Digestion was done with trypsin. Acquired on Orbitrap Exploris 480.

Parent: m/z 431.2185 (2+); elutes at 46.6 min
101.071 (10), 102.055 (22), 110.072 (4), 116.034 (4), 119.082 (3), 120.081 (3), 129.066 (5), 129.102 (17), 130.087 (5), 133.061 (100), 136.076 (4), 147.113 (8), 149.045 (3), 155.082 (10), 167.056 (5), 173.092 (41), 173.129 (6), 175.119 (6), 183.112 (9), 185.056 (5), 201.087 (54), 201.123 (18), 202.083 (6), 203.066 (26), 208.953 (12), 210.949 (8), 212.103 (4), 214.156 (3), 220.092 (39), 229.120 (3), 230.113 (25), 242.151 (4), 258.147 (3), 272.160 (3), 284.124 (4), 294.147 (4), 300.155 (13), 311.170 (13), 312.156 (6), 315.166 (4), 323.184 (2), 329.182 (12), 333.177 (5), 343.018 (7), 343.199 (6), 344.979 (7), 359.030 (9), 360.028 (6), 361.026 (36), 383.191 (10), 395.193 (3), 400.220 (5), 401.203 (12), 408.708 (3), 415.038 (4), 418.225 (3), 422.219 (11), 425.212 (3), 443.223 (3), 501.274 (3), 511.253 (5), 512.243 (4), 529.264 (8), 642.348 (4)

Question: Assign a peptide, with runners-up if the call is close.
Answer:
- TANLEISN: near certain, 98%

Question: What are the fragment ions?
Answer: 102.055 = imm. E, 116.034 = y1-NH3+, 133.061 = y1+, 155.082 = b2-H2O+, 173.092 = b2+, 173.129 = IS-CO internal, 183.112 = IS-H2O internal, 201.123 = IS internal, 202.083 = y2-H2O+, 203.066 = y2-NH3+, 220.092 = y2+, 315.166 = y3-H2O+, 333.177 = y3+, 383.191 = b4-NH3+, 400.220 = b4+, 422.219 = precursor-H2O++, 511.253 = b5-H2O+, 529.264 = b5+, 642.348 = b6+

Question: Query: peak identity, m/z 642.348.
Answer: m/z 642.348 is b6+: the first 6 residues (TANLEI), charge 1+.

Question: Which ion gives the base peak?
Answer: The signal at m/z 133.061 corresponds to y1+, namely the last residue (N), charge 1+.

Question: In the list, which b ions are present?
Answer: b2, b4, b5 and b6.